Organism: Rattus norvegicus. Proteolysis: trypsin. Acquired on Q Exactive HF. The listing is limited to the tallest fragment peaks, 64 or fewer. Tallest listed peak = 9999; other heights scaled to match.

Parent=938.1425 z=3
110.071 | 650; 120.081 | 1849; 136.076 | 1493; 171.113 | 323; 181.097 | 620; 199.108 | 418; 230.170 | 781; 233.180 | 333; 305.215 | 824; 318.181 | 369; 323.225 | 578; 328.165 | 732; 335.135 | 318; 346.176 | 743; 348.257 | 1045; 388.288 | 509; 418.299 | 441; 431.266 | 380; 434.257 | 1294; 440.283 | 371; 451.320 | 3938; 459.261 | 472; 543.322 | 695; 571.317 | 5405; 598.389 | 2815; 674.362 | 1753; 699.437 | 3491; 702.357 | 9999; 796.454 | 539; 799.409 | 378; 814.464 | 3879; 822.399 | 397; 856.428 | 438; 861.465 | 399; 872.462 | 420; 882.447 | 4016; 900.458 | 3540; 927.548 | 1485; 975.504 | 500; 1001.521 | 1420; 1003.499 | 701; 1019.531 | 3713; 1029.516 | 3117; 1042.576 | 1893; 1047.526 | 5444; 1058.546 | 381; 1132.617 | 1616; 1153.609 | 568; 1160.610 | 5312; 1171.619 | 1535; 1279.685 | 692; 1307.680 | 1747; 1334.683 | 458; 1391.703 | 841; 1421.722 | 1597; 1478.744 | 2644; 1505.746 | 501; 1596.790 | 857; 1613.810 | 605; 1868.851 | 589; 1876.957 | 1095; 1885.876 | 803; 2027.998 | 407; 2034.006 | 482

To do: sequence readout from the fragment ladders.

Precursor (3+) at m/z 938.1425: neutral mass 2811.406 Da.

The y-ion series, read from the C-terminus, with a start of 19.018 (water plus a proton):
y1 451.320: +432.302 = K(+304.21)
y2 598.389: +147.069 = F
y3 699.437: +101.048 = T
y4 814.464: +115.027 = D
y5 927.548: +113.084 = L/I
y6 1042.576: +115.028 = D
y7 1171.619: +129.043 = E
y8 1334.683: +163.064 = Y
y9 1391.703: +57.020 = G
y10 1505.746: +114.043 = N
Remainder from the last y ion to MH+: 1306.67 = a gap (residues unknown)

The b series goes from the N-terminus, and its starting value is a proton (1.007):
b1 434.257: +433.250 = E with the terminal +304.21
b2 571.317: +137.060 = H
b3 702.357: +131.040 = M
b4 799.409: +97.052 = P
b5 900.458: +101.049 = T
b6 1047.526: +147.068 = F
b7 1160.610: +113.084 = L/I
b8 1307.680: +147.070 = F
b9 1421.722: +114.042 = N
b10 1478.744: +57.022 = G
b(n) 1885.876: +407.132 = a gap (residues unknown)

Peptide matched to the spectrum: [+304.2071]-EHMPTFLFNGYEDLDTFK[+304.2071], computed mass 2811.407 Da. These steps cannot tell L from I.

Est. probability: 99%
Assignments:
ion	m/z
immonium H	110.07
immonium F	120.08
immonium Y	136.08
internal PT-CO	171.11
internal PT-H2O	181.10
internal PT	199.11
whole tag	305.22
internal PTF-H2O	328.17
internal NGY	335.14
internal PTF	346.18
b_1	434.26
y_1	451.32
internal PTFL	459.26
a_2	543.32
b_2	571.32
y_2	598.39
a_3	674.36
y_3	699.44
b_3	702.36
y_4-H2O	796.45
b_4	799.41
y_4	814.46
a_5	872.46
b_5-H2O	882.45
b_5	900.46
y_5	927.55
a_6	1019.53
b_6-H2O	1029.52
y_6	1042.58
b_6	1047.53
a_7	1132.62
y_7-H2O	1153.61
b_7	1160.61
y_7	1171.62
a_8	1279.69
b_8	1307.68
y_8	1334.68
y_9	1391.70
b_9	1421.72
b_10	1478.74
y_10	1505.75
b_13-NH3	1868.85
b_13	1885.88